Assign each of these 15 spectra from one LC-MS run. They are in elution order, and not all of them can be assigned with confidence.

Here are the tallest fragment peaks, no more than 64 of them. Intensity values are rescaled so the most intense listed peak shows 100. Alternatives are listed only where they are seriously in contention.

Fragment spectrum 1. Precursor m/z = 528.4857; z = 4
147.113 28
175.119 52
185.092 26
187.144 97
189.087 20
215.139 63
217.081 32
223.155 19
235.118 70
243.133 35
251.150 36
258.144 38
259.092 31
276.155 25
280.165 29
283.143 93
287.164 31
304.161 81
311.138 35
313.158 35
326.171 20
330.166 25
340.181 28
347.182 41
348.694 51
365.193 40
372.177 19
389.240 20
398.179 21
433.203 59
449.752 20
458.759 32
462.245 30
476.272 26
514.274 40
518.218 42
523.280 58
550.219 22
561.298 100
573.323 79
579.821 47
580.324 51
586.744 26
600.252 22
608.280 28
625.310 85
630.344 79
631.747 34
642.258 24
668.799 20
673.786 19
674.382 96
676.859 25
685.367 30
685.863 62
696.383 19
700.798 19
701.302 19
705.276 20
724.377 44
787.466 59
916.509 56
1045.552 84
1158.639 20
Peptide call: FYSELAVEGLM[Oxidation]DEPSLEK with a calcium ion in place of two protons (+37.947 Da) (unlocalised)
Probability: 40%
Also possible: -
Annotation: y1 = 147.113, y2-H2O = 258.144, y2 = 276.155, a2 = 283.143, y5++ = 287.164, b2 = 311.138, y3 = 389.240, y4 = 476.272, y5 = 573.323, y10++ = 586.744, y11-H2O++ = 642.258, y12-CH4SO++ = 668.799, y12++ = 700.798, y12++ M+1 = 701.302

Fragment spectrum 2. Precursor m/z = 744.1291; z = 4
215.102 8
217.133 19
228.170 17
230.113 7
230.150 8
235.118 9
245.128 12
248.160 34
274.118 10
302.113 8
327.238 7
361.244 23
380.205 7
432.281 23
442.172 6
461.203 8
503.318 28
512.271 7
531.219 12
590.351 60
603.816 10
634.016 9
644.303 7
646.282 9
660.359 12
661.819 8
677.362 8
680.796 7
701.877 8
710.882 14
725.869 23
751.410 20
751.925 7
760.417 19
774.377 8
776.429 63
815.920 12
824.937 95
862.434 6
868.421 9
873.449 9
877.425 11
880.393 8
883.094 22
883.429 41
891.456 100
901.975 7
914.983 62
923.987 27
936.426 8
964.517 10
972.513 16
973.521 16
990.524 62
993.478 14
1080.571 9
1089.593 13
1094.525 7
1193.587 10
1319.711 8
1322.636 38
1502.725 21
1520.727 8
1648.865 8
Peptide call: none found

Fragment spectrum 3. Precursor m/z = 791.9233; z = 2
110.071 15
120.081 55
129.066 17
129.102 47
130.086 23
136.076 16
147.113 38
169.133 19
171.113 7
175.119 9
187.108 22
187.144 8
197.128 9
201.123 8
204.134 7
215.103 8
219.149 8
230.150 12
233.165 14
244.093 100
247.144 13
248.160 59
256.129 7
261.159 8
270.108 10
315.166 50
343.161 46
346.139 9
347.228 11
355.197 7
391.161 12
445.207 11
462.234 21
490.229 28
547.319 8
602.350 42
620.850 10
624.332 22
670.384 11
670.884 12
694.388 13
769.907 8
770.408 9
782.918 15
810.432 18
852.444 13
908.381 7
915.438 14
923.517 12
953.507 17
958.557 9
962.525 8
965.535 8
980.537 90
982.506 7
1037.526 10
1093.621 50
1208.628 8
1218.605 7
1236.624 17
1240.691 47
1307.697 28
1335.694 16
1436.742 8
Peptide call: none found

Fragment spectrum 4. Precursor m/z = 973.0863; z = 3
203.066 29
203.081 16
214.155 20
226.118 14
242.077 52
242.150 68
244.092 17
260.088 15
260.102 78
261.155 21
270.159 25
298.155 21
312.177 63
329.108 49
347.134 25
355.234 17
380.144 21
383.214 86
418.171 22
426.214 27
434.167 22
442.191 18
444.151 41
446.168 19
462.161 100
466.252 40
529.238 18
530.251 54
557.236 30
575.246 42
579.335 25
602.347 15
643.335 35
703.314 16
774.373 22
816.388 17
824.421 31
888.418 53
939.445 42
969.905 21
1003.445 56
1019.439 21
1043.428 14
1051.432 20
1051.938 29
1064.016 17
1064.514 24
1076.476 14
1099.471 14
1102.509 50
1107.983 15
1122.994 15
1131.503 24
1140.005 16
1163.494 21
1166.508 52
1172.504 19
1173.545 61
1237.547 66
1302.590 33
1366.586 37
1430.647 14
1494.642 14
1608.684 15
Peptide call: DSGW[Oxidation]IQLYSENNQEAYDNMLM[Oxidation]AHR
Probability: 75%
Also possible: -
Annotation: b2 = 203.066, int IQ-CO = 214.155, b3-H2O = 242.077, int IQ = 242.150, int EN = 244.092, b3 = 260.088, int GW[Oxidation] = 260.102, y2 = 312.177, int SGW[Oxidation] = 347.134, int IQL = 355.234, int YSE = 380.144, y3 = 383.214, a4 = 434.167, b4-H2O = 444.151, b4 = 462.161, y4-CH4SO = 466.252, y4 = 530.251, b5-H2O = 557.236, b5 = 575.246, y5-CH4SO = 579.335, y5 = 643.335, y6 = 774.373, b7 = 816.388, y7-CH4SO = 824.421, y7 = 888.418, y8-CH4SO = 939.445, y16++ = 969.905, y8 = 1003.445, y17-CH4SO++ = 1019.439, y17++ = 1051.432, y17++ M+1 = 1051.938, y18-NH3++ = 1099.471, y9-CH4SO = 1102.509, y18++ = 1107.983, y19-NH3++ = 1163.494, y9 = 1166.508, y10-CH4SO = 1173.545, y10 = 1237.547, y11-CH4SO = 1302.590, y11 = 1366.586, y12-CH4SO = 1430.647, y12 = 1494.642, y13 = 1608.684

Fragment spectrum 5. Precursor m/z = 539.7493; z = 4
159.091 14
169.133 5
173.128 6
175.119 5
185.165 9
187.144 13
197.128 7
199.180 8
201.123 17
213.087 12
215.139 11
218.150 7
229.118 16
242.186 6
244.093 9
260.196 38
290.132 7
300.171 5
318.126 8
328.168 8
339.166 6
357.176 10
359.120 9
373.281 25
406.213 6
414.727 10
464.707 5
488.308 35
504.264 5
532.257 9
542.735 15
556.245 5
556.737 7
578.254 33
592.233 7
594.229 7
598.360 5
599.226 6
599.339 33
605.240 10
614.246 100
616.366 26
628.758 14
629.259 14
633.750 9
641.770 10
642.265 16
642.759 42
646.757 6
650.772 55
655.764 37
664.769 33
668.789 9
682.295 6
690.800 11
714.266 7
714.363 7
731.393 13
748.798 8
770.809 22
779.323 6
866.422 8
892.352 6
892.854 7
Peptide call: LTMWIMPNSDTPDQDLLK with a calcium ion in place of two protons (+37.947 Da); the site is not settled
Probability: 90%
Also possible: -
Source protein: Extracellular solute-binding protein family 1 (Cthe_1020, A3DE73)
Position in protein: 52-69
Annotation: Imm-W = 159.091, y3++ = 187.144, b2-H2O = 197.128, b2 = 215.139, y2-H2O = 242.186, y2 = 260.196, y5-NH3++ = 300.171, b3-H2O = 328.168, int QDL = 357.176, int DQD = 359.120, y3 = 373.281, y7-NH3++ = 406.213, y7++ = 414.727, y4 = 488.308, a4 = 504.264, b4 = 532.257, y5-H2O = 598.360, y5-NH3 = 599.339, y5 = 616.366, y12++ = 690.800, y6-NH3 = 714.363, y6 = 731.393

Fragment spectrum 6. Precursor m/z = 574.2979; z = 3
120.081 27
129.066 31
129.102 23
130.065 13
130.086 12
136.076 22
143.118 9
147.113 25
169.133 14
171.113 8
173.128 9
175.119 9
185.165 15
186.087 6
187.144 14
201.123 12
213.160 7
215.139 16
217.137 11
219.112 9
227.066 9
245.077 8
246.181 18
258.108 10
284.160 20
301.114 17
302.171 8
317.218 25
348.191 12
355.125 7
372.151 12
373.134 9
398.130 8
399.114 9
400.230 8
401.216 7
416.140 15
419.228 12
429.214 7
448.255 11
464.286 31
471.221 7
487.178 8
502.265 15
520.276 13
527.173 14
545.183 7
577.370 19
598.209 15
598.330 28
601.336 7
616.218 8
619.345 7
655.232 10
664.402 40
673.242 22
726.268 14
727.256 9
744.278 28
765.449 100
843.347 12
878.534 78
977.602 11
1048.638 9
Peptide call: GAEDN[Deamidated]GQAVITSLFAVK
Probability: 80%
Also possible: GAEDNGQ[Deamidated]AVITSLFAVK (15%)
Localization is not certain.
Source protein: Succinyl-diaminopimelate desuccinylase (COPRO5265_0246, B5Y767)
Position in protein: 121-137
Annotation for the first candidate: Imm-F = 120.081, b2 = 129.066, y1-H2O = 129.102, y1-NH3 = 130.086, int AV-CO = 143.118, y1 = 147.113, int AV = 171.113, int SL-CO = 173.128, int VI-CO = 185.165, int GQ = 186.087, int IT-CO = 187.144, int SL = 201.123, int VI = 213.160, int IT = 215.139, int FA = 219.112, int ED-H2O = 227.066, int ED = 245.077, y2 = 246.181, b3 = 258.108, int ITS-H2O = 284.160, int N[Deamidated]GQ = 301.114, int ITS = 302.171, y3 = 317.218, int SLF = 348.191, b4-H2O = 355.125, int N[Deamidated]GQA = 372.151, b4 = 373.134, int DN[Deamidated]GQ = 416.140, int SLFA = 419.228, y4 = 464.286, b6-H2O = 527.173, b6 = 545.183, y5 = 577.370, b7-H2O = 655.232, y6 = 664.402, b7 = 673.242, b8-H2O = 726.268, b8-NH3 = 727.256, b8 = 744.278, y7 = 765.449, b9 = 843.347, y8 = 878.534, y9 = 977.602, y10 = 1048.638

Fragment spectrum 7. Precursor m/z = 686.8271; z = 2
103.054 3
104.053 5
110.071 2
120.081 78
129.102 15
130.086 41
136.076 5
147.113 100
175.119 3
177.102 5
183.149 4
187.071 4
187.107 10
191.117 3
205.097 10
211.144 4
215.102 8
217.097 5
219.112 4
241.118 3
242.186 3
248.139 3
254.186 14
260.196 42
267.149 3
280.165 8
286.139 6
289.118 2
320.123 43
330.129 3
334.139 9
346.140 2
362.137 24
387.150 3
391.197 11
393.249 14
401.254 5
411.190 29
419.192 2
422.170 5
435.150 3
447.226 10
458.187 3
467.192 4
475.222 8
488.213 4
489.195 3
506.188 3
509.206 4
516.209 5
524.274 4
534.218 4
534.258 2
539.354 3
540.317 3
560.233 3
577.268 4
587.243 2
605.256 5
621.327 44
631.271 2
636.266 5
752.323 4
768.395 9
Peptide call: FGDVDAFPLC[Trioxidation]IK
Probability: 90%
Also possible: -
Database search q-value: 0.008
Source protein: Malic protein NAD-binding protein (Cthe_0344, A3DCA3)
Position in protein: 98-109
Annotation: Imm-F = 120.081, y1-H2O = 129.102, y1-NH3 = 130.086, y1 = 147.113, a2 = 177.102, int PL-CO = 183.149, int DA = 187.071, int DV-CO = 187.107, int AF-CO = 191.117, b2 = 205.097, int PL = 211.144, int DV = 215.102, int AF = 219.112, y2-H2O = 242.186, y2 = 260.196, int VDA = 286.139, b3 = 320.123, int DVD = 330.129, int DAF = 334.139, int PLC[Trioxidation] = 362.137, int GDVD = 387.150, a4 = 391.197, y3 = 411.190, b4 = 419.192, int PLC[Trioxidation]I = 475.222, int FPLC[Trioxidation] = 509.206, b5-H2O = 516.209, y4 = 524.274, b5 = 534.218, b6-H2O = 587.243, b6 = 605.256, y5 = 621.327, b7 = 752.323, y6 = 768.395

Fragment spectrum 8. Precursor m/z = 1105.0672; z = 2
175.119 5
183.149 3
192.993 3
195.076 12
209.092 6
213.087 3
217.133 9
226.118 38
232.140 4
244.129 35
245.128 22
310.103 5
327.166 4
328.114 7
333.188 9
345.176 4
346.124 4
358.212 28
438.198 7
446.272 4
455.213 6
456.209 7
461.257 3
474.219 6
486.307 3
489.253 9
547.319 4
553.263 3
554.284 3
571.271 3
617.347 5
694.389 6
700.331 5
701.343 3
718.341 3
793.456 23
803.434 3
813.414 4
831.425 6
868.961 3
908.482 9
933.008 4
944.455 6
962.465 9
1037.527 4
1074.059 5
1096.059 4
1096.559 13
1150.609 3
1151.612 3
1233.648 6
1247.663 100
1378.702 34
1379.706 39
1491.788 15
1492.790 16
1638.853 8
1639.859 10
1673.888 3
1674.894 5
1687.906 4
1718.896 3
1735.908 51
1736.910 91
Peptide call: unidentified

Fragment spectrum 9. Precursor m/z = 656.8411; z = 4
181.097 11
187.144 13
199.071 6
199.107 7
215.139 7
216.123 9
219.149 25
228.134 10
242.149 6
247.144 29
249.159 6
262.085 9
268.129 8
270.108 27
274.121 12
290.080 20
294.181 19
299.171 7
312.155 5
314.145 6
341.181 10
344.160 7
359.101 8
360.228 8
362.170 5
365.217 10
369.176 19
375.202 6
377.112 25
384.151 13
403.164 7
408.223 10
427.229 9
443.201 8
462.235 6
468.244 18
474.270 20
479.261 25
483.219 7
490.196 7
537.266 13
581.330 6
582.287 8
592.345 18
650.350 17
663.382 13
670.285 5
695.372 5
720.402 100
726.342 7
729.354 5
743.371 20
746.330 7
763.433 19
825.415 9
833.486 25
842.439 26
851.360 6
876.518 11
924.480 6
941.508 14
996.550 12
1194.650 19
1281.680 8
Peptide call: IFVNPGDVIIC[Carbamidomethyl]ESPSYLGAINAFK
Probability: 75%
Also possible: -
Annotation: int LGA = 242.149, int PGD = 270.108, y2 = 294.181, int AIN = 299.171, int C[Carbamidomethyl]ES-H2O = 359.101, b3 = 360.228, y3 = 365.217, int PGDV = 369.176, int C[Carbamidomethyl]ES = 377.112, int NPGD = 384.151, int IC[Carbamidomethyl]E = 403.164, y4-NH3 = 462.235, b4 = 474.270, y4 = 479.261, int IC[Carbamidomethyl]ES = 490.196, y5 = 592.345, y6 = 663.382, y7 = 720.402, b7-NH3 = 726.342, b7 = 743.371, b8-NH3 = 825.415, y8 = 833.486, b8 = 842.439, y9 = 996.550

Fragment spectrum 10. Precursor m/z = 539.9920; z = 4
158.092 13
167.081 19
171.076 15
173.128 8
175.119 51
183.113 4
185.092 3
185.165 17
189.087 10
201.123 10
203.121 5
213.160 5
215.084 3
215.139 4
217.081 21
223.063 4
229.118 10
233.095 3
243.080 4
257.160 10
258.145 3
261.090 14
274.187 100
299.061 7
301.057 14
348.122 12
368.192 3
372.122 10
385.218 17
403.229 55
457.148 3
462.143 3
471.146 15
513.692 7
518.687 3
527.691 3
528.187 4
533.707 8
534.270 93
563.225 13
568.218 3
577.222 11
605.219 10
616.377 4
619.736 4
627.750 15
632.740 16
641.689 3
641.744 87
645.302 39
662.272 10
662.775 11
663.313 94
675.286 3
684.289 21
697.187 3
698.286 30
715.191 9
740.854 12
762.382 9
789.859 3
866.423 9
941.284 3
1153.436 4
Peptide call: TDMVDDPELVELVEMEVR + a calcium ion in place of two protons (+37.947 Da) (site open)
Probability: 90%
Also possible: -
Source protein: Elongation factor Tu (tuf, B5Y989)
Position in protein: 138-155
Annotation: y1-NH3 = 158.092, y1 = 175.119, int LV-CO = 185.165, a2 = 189.087, int VE-CO = 201.123, int LV = 213.160, b2 = 217.081, int VE = 229.118, int EM-CO = 233.095, int EM-H2O = 243.080, y2-NH3 = 257.160, int EM = 261.090, y2 = 274.187, b3 = 348.122, y3-H2O = 385.218, y3 = 403.229, y4 = 534.270, y5-H2O = 645.302, y5 = 663.313, b6-H2O = 697.187, b6 = 715.191, y6 = 762.382, b8 = 941.284, b10 = 1153.436

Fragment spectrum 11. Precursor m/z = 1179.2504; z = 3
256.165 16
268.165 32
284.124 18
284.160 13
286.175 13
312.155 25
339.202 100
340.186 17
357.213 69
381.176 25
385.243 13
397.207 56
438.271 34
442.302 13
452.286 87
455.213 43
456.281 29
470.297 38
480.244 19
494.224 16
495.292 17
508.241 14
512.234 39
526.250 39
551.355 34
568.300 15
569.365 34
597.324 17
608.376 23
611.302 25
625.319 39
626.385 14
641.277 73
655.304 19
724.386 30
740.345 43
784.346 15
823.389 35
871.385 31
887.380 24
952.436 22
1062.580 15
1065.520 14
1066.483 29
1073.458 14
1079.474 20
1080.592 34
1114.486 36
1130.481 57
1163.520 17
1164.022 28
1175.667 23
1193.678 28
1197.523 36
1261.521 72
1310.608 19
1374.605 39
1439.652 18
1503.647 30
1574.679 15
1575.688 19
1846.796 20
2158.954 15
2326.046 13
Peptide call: AIATIVGPELDIPAPDVGTNAEIMAWM[Oxidation]VDEYSK as its M+3 isotope
Probability: 65%
Also possible: AIATIVGPELDIPAPDVGTNAEIMAW[Oxidation]MVDEYSK as its M+3 isotope (15%); AIATIVGPELDIPAPDVGTNAEIM[Oxidation]AWMVDEYSK as its M+3 isotope (5%)
Localization is not certain.
Source protein: Glutamate dehydrogenase (COPRO5265_0158, B5Y6Y1)
Position in protein: 132-164
Annotation for the first candidate: b3 = 256.165, int IAT-H2O = 268.165, int GPE = 284.124, int IAT = 286.175, int PDV = 312.155, b4-H2O = 339.202, int PEL = 340.186, b4 = 357.213, int PAPD = 381.176, int ATIV = 385.243, y3 = 397.207, a5 = 442.302, b5-H2O = 452.286, int PELD = 455.213, b5 = 470.297, int PAPDV = 480.244, y4-H2O = 508.241, y4 = 526.250, b6-H2O = 551.355, int PELDI = 568.300, b6 = 569.365, b7-H2O = 608.376, b7 = 626.385, y5 = 641.277, y6 = 740.345, y7 = 887.380, b11-H2O = 1062.580, y8 = 1073.458, b11 = 1080.592, b12-H2O = 1175.667, b12 = 1193.678

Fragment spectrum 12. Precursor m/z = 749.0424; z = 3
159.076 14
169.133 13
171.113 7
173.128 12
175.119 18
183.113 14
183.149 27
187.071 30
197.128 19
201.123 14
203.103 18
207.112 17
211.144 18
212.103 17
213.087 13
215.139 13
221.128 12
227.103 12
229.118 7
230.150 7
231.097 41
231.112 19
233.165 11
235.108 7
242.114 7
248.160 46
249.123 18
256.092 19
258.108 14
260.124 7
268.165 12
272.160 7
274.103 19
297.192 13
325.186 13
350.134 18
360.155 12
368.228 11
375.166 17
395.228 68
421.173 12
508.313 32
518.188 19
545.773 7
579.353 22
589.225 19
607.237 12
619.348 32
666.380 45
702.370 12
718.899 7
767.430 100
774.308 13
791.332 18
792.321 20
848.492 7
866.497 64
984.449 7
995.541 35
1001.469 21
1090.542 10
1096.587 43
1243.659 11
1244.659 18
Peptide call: ADSFNAAGGPLFTEVTSALFTK as its M+1 isotope
Probability: 50%
Also possible: ADSFN[Deamidated]AAGGPLFTEVTSALFTK (40%)
A deamidated peptide is hard to tell from a heavier isotope of the unmodified one.
Source protein: Pyruvate flavodoxin/ferredoxin oxidoreductase domain protein (Cthe_2392, A3DI15)
Position in protein: 322-343
Annotation for the first candidate: a2 = 159.076, int VT-CO = 173.128, int VT-H2O = 183.113, int PL-CO = 183.149, b2 = 187.071, int VT = 201.123, int TE-CO = 203.103, int SF-CO = 207.112, int PL = 211.144, int GGP = 212.103, int TE-H2O = 213.087, int FT-CO = 221.128, int EV = 229.118, y2-H2O = 230.150, int TE = 231.097, int FT-H2O = 231.112, int SF = 235.108, int TSA-H2O = 242.114, y2 = 248.160, int FT = 249.123, b3-H2O = 256.092, int TSA = 260.124, int GPL = 268.165, int SAL = 272.160, b3 = 274.103, int GGPL = 325.186, int DSF = 350.134, y3 = 395.228, b4 = 421.173, y4 = 508.313, b5-NH3 = 518.188, y5 = 579.353, b6-NH3 = 589.225, y6 = 666.380, y7 = 767.430, b9-NH3 = 774.308, b9 = 791.332, y8-H2O = 848.492, y8 = 866.497, b11-NH3 = 984.449, y9 = 995.541, b11 = 1001.469, y10 = 1096.587, y11 = 1243.659, y11 M+1 = 1244.659

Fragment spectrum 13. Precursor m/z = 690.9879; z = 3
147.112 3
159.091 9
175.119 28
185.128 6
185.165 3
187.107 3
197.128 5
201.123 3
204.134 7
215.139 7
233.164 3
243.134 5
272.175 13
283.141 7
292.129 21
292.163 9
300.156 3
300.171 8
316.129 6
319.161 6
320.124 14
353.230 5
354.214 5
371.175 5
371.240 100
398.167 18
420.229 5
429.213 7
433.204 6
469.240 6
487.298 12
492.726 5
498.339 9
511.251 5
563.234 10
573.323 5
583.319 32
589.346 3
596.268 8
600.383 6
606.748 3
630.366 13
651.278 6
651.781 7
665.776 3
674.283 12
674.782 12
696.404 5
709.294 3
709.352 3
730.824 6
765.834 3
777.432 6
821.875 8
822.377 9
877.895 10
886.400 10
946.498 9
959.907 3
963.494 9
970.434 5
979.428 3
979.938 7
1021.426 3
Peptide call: IWELIDAMDSYIPDPVR plus a calcium ion in place of two protons (+37.947 Da), site not determined
Probability: 90%
Also possible: -
Source protein: Elongation factor Tu (tuf, B5Y989)
Position in protein: 199-215
Annotation: Imm-W = 159.091, y1 = 175.119, int PV = 197.128, int EL-CO = 215.139, int EL = 243.134, a2 = 272.175, y5++ = 292.163, int IDA = 300.156, b2 = 300.171, int WE = 316.129, y3-H2O = 353.230, y3-NH3 = 354.214, y3 = 371.240, b3 = 429.213, y4-NH3 = 469.240, y5 = 583.319, y10-H2O++ = 606.748, y11++ = 651.278, y11++ M+1 = 651.781, y6 = 696.404, y14++ = 821.875, y14++ M+1 = 822.377, y15++ = 886.400, y8 = 946.498, y16-H2O++ = 970.434, y16++ = 979.428

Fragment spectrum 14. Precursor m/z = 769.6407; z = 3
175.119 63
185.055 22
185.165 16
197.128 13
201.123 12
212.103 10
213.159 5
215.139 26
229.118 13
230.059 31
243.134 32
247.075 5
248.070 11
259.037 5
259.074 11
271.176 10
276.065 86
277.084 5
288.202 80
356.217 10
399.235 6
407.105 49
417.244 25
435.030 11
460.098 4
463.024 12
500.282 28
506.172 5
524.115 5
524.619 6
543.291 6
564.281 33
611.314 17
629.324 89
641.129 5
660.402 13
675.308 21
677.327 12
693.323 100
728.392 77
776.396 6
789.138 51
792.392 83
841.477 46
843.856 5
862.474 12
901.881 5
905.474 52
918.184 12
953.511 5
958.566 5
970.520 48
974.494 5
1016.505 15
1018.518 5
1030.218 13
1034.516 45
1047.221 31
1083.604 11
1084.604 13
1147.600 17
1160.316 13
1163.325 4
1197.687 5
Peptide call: C[Carbamidomethyl]DMVDDEELLELVEM[Oxidation]EIR, carrying an iron(III) ion in place of three protons (+52.911 Da) at an undetermined site
Probability: 90%
Also possible: -
Source protein: Elongation factor Tu (tuf, A3DJ00)
Position in protein: 138-155
Annotation: y1 = 175.119, int LV-CO = 185.165, int VE-CO = 201.123, int LV = 213.159, int EL-CO = 215.139, int VE = 229.118, int EL = 243.134, int DM = 247.075, a2 = 248.070, int EM[Oxidation]-H2O = 259.074, y2-NH3 = 271.176, b2 = 276.065, int EM[Oxidation] = 277.084, y2 = 288.202, int ELL = 356.217, y3-H2O = 399.235, b3 = 407.105, y3 = 417.244, y4-CH4SO = 500.282, b4 = 506.172, y4 = 564.281, y5-CH4SO = 629.324, y5-H2O = 675.308, y5 = 693.323, y6-CH4SO = 728.392, b6 = 789.138, y6 = 792.392, y7-CH4SO = 841.477, y13++ = 843.856, y7 = 905.474, b7 = 918.184, y8-CH4SO = 970.520, y8-H2O = 1016.505, y8 = 1034.516, b8 = 1047.221, y9-CH4SO = 1083.604, y9-CH4SO M+1 = 1084.604, y9 = 1147.600, b9 = 1160.316

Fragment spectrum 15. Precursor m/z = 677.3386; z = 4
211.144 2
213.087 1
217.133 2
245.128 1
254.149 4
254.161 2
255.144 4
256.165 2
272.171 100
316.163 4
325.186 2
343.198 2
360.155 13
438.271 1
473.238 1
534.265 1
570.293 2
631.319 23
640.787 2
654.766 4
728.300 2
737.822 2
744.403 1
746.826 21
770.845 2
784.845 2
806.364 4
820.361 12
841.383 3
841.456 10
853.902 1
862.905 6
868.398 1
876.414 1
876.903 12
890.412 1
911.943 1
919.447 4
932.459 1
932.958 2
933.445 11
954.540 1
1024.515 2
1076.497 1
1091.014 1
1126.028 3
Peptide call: AIASLVSDEELNPDFILPLPFDPR + a calcium ion in place of two protons (+37.947 Da) (site open)
Probability: 40%
Also possible: -
Annotation: int LP = 211.144, int PD = 213.087, int PF-CO = 217.133, int PF = 245.128, y2-H2O = 254.161, y2-NH3 = 255.144, b3 = 256.165, y2 = 272.171, y5++ = 316.163, b4-H2O = 325.186, b4 = 343.198, int PDF = 360.155, b5-H2O = 438.271, int PDFI = 473.238, y4 = 534.265, int PLPFD = 570.293, y5 = 631.319, y6 = 744.403, y7 = 841.456, y8 = 954.540, y18++ = 1076.497, y19++ = 1126.028

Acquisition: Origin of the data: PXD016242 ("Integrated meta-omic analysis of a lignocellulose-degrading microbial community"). Proteolysis was carried out with trypsin. Fragmentation was carried out by HCD, with Q Exactive as the instrument.